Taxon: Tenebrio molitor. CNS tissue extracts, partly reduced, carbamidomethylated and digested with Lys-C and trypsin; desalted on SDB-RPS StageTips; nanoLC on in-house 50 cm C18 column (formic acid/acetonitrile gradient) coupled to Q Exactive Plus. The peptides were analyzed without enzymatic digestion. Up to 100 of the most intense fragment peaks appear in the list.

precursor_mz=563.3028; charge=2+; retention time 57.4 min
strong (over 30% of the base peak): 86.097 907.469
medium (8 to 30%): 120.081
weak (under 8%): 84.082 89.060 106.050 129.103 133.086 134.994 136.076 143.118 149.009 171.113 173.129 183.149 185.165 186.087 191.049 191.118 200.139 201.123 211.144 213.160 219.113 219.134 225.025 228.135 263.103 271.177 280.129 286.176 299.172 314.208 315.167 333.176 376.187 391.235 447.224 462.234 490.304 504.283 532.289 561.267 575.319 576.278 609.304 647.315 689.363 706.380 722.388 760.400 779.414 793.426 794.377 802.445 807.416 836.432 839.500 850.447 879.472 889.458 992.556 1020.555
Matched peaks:
  106.050 y1
  219.134 y2
  333.176 y4
  219.113 b2
  462.234 b4
  609.304 b5
  722.388 b6
  793.426 b7
  850.447 b8
  907.469 b9
  1020.555 b10
  201.123 y2-H2O
  315.167 y4-H2O
  889.458 b9-H2O
  191.118 a2
  879.472 a9
  992.556 a10
  143.118 internal GI-CO
  171.113 internal GI
  186.087 internal AGG
  200.139 internal AK
  228.135 internal GGI
  263.103 internal DF
  299.172 internal LAGG
  376.187 internal DFL
  447.224 internal DFLA
  504.283 internal KDFL
  84.082 imm. K-NH3
  86.097 imm. L/I
  120.081 imm. F
Sequence: FAKDFLAGGIS
Assignment confidence: confident, 99%
Mods: none
Monoisotopic mass: 1124.5866 Da
Precursor error: +3.9 ppm
Share of listed intensity explained: 77%
Backbone bonds with an ion: 8 of 10
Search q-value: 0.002
Protein: Uncharacterized protein (GEV33_013914, A0A8J6H6Z1)
Taxon: Tenebrio molitor
Observed mass: 1124.591 Da
Order not shown by the fragments: F1-A2, K3-D4